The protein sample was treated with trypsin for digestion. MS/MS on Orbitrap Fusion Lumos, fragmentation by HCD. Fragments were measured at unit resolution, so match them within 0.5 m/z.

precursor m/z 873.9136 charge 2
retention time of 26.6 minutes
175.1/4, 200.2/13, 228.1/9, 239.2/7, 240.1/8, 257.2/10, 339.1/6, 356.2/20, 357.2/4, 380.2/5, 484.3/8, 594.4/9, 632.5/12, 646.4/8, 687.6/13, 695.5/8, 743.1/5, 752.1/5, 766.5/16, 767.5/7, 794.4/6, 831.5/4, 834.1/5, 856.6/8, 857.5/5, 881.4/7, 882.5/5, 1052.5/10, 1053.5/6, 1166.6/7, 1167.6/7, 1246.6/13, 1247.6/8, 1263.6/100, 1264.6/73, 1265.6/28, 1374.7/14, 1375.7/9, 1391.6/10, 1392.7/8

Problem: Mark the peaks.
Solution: 175.1 (y1); 200.2 (a2); 228.1 (b2); 339.1 (b3-NH3); 356.2 (b3); 357.2 (b3 isotope); 484.3 (b4); 594.4 (y5); 632.5 (y12 2+); 687.6 (y13-H2O 2+); 766.5 (y7); 767.5 (y7 isotope); 881.4 (y8); 882.5 (y8 isotope); 1052.5 (y10 or b10); 1166.6 (y11); 1246.6 (y12-NH3); 1247.6 (y12-NH3 isotope); 1263.6 (y12); 1264.6 (y12 isotope); 1374.7 (y13-NH3); 1375.7 (y13-NH3 isotope); 1391.6 (y13); 1392.7 (y13 isotope)

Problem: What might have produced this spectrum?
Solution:
1. NLQQPNGNDATGTFNR (confidence 99%)

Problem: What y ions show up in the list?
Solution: y1, y5, y7, y8, y11, y12 and y13.

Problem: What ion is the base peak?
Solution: Ion y12 is the peak at m/z 1263.6: the last 12 residues (PNGNDATGTFNR), charge 1+.